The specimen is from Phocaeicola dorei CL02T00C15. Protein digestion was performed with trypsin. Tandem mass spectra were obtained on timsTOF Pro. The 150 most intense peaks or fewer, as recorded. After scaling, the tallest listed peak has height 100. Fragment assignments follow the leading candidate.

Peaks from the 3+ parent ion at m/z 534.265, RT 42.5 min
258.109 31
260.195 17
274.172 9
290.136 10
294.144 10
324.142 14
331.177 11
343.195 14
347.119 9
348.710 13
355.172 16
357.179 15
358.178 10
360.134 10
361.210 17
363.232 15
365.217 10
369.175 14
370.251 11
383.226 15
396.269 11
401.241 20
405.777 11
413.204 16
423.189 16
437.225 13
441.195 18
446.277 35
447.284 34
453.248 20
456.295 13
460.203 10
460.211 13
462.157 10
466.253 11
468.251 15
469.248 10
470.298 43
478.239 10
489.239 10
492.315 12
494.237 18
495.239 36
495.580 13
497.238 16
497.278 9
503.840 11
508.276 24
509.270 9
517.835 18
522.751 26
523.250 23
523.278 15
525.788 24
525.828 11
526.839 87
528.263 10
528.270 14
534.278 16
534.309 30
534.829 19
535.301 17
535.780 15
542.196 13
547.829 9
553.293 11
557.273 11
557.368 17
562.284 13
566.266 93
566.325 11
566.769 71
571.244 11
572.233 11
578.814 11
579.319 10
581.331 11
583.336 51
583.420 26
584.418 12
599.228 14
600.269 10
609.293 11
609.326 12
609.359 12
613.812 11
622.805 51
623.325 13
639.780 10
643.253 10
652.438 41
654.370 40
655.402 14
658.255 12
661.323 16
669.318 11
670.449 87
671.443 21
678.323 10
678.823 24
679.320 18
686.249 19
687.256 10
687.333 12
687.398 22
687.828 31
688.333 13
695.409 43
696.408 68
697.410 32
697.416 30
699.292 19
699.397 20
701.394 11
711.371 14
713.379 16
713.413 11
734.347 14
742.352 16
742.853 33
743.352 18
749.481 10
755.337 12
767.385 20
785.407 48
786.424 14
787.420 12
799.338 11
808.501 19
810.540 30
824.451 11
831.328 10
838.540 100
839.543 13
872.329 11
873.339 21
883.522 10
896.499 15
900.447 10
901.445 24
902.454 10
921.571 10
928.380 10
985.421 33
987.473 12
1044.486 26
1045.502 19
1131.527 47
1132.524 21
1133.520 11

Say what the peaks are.
260.195: y2; 446.277: y3; 583.336: y4; 654.370: y5; 785.407: y6; 900.447: y7; 987.473: y8; 494.237: y8²⁺; 1044.486: y9; 522.751: y9²⁺; 1131.527: y10; 566.266: y10²⁺; 622.805: y11²⁺; 687.333: y12²⁺; 357.179: b3; 613.812: y11-H2O²⁺; 678.323: y12-H2O²⁺; 678.823: y12-NH3²⁺; 742.352: y13-H2O²⁺; 742.853: y13-NH3²⁺; 799.338: b8-NH3; 528.270: prec-H2O³⁺; 347.119: int. SGSD; 523.250: y9²⁺ M+1; 566.769: y10²⁺ M+1; 679.320: y12-NH3²⁺ M+1; 743.352: y13-NH3²⁺ M+1; 1132.524: y10 M+1; 1133.520: y10 M+2

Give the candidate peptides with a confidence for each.
VQELSGSDMAHWLK [99%]

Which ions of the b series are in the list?
b3.

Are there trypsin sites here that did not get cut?
There are none.

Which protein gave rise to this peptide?
Aminopeptidase (CE91St7_24090, A0AA37NMY9), residues 301 to 314 (other genes whose proteins hold it: 3).